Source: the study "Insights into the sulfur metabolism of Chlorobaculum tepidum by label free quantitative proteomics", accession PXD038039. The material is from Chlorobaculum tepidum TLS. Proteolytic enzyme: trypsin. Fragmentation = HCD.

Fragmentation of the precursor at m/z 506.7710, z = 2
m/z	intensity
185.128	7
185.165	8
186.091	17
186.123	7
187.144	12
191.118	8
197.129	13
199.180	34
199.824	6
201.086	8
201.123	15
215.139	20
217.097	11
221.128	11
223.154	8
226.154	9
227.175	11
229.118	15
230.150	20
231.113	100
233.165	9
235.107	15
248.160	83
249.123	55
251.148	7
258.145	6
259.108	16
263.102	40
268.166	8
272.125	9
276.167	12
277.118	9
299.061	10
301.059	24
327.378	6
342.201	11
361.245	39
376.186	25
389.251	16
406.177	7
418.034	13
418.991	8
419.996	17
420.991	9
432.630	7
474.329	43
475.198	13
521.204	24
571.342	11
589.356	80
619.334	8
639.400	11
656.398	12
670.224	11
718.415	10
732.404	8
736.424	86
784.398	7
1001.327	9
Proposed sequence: EFFDLLTK (prob. 0.99)
PTMs: none | Calculated mass: 1011.5277 Da | Share of listed intensity explained: 61% | Bonds covered: 5 of 7 | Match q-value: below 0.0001 | Taxon: Chlorobaculum tepidum | Order not fixed by the main ion series: E1-F2, T7-K8
Matched peaks:
mz,ion
187.144,internal LT-CO
197.129,internal LT-H2O
199.180,internal LL-CO
201.123,internal DL-CO
215.139,internal LT
227.175,internal LL
229.118,internal DL
230.150,y2-H2O
235.107,internal FD-CO
248.160,y2
249.123,a2
259.108,b2-H2O
263.102,internal FD
277.118,b2
342.201,internal DLL
361.245,y3
376.186,internal FDL
406.177,b3-H2O
474.329,y4
521.204,b4-H2O
571.342,y5-H2O
589.356,y5
718.415,y6-H2O
736.424,y6